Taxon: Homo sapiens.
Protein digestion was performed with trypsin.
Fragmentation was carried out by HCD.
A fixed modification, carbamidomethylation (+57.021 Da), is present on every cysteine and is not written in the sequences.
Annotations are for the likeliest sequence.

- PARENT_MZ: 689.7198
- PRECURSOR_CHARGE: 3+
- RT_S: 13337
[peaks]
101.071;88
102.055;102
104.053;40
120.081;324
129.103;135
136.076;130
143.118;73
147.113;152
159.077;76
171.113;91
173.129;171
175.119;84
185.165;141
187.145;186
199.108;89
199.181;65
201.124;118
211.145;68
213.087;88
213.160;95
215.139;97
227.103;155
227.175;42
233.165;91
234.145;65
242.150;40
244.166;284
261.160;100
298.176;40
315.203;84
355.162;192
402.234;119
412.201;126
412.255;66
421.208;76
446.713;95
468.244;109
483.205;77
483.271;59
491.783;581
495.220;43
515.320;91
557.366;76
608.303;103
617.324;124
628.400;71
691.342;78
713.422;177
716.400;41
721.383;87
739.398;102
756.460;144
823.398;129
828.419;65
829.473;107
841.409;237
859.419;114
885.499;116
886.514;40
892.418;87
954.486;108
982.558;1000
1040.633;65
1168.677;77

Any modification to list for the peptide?
The answer is no.

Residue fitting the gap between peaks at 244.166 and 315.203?
Between the peaks lies a gap of 71.037, matching alanine (A), for which the residue mass is 71.037.

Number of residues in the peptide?
20 residues in total.

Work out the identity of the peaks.
y1	147.113
y2	244.166
y3	315.203
y4	402.234
y5	515.320
y6	628.400
y7	756.460
y8	885.499
y9	982.558
y9²⁺	491.783
b2	171.113
b4	412.255
b9	859.419
y1-H2O	129.103
y3-NH3	298.176
y9-NH3²⁺	483.271
b9-H2O	841.409
b10-H2O	954.486
a2	143.118
int. SA	159.077
int. SL-CO	173.129
int. PE-CO	199.108
int. LL-CO	199.181
int. SL	201.124
int. LP	211.145
int. PE	227.103
int. LL	227.175
int. LQ	242.150
int. PEQ	355.162
int. LPEQ	468.244
immonium Q	101.071
immonium E	102.055

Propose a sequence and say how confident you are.
LGLQDGSTSLLPEQLLSAPK [very strong]